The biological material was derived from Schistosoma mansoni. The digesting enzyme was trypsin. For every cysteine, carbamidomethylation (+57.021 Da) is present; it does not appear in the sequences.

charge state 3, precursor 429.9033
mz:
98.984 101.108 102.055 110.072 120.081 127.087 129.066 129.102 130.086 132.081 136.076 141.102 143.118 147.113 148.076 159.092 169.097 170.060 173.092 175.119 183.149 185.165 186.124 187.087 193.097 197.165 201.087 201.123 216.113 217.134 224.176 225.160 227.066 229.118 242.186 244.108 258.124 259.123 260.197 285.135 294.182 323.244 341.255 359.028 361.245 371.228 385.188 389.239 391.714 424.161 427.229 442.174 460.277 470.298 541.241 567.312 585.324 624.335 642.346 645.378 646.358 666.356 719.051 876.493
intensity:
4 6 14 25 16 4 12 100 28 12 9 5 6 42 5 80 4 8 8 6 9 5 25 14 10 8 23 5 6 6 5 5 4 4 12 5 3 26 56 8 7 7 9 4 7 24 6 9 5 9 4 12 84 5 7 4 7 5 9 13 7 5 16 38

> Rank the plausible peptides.
KLVEDGWAELK
Conf.: confident

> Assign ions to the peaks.
101.11 = a1, 102.06 = imm E, 129.10 = y1-H2O, 130.09 = y1-NH3, 147.11 = y1, 159.09 = imm W, 173.09 = internal AE-CO, 201.09 = internal AE, 201.12 = internal VE-CO, 216.11 = internal GW-CO, 224.18 = b2-H2O, 225.16 = b2-NH3, 229.12 = internal VE, 242.19 = b2, 244.11 = internal GW, 258.12 = internal WA, 260.20 = y2, 323.24 = b3-H2O, 341.26 = b3, 371.23 = y3-H2O, 389.24 = y3, 460.28 = y4, 470.30 = b4, 567.31 = b5-H2O, 585.32 = b5, 624.34 = b6-H2O, 642.35 = b6, 646.36 = y5

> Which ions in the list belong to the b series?
b2, b3, b4, b5 and b6.

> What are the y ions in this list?
y1, y2, y3, y4 and y5.